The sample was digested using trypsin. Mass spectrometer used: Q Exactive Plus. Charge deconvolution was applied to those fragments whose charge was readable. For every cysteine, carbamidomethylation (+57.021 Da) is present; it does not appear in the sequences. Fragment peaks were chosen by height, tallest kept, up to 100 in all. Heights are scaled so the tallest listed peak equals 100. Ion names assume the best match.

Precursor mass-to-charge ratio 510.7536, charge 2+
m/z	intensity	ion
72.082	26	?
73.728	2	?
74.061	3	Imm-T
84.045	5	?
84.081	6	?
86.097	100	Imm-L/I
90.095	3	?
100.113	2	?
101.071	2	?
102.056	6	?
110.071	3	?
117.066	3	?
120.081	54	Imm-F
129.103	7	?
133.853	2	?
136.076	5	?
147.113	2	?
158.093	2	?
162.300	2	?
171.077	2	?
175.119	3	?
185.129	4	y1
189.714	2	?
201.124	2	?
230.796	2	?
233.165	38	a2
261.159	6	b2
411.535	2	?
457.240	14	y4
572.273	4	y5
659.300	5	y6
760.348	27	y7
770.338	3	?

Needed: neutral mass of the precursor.
It comes to 1019.493 Da, via (m/z − 1.00728) × 2.

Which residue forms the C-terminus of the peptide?
R, that is, arginine.

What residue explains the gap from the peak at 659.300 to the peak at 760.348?
gap=101.048; residue=threonine (T); residue mass=101.048

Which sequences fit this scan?
IFTSDSANR(+10.01) (99%)